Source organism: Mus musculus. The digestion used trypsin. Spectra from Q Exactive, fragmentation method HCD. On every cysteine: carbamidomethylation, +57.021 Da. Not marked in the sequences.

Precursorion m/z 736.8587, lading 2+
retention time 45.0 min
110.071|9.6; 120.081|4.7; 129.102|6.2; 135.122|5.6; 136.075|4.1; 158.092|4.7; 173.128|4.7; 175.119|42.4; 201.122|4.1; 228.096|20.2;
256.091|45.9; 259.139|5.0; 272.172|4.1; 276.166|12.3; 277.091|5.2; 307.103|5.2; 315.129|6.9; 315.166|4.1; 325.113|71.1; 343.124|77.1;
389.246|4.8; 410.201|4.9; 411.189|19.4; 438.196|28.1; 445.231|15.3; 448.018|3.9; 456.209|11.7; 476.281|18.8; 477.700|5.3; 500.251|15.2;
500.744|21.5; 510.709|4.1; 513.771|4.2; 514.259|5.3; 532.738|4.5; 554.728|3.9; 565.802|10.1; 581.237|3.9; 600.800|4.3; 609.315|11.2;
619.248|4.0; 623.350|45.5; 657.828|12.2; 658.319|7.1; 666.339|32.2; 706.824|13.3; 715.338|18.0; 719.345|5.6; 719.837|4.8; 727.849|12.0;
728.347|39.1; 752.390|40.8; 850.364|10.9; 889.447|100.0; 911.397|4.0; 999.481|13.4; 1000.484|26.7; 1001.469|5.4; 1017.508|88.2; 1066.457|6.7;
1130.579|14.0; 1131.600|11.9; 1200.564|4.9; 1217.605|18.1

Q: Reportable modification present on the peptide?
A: Yes, it carries an acetaldehyde adduct on the N-terminus.

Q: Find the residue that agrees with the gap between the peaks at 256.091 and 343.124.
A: Taking the difference yields 87.033, in agreement with serine (S), residue mass 87.032.

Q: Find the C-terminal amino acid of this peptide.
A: R (arginine).

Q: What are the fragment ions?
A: {"y1": 175.12, "y2": 276.17, "y3": 389.25, "y4": 476.28, "y5": 623.35, "y6": 752.39, "y7": 889.45, "y7(2+)": 445.23, "y8": 1017.51, "y9": 1130.58, "y9(2+)": 565.80, "y10": 1217.61, "y10(2+)": 609.32, "y11(2+)": 666.34, "b2": 256.09, "b3": 343.12, "b4": 456.21, "b7": 850.36, "y1-17": 158.09, "y2-17": 259.14, "y8-18": 999.48, "y8-17": 1000.48, "y8-18(2+)": 500.25, "y8-17(2+)": 500.74, "y10-17(2+)": 600.80, "y11-17(2+)": 657.83, "b3-18": 325.11, "b4-18": 438.20, "b9-18": 1066.46, "a2": 228.10, "a3": 315.13, "prec-18(2+)": 727.85, "prec-17(2+)": 728.35, "int. SI-28": 173.13, "int. SI": 201.12, "int. NSI": 315.17, "imm(H)": 110.07, "imm(F)": 120.08}

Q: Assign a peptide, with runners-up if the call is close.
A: (+26.02)-DNSIQHEFSLTR (good, 90%)

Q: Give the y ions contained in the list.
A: y1, y2, y3, y4, y5, y6, y7, y8, y9, y10 and y11.

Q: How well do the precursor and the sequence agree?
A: theoretical_mz=736.8601; error=-1.8 ppm.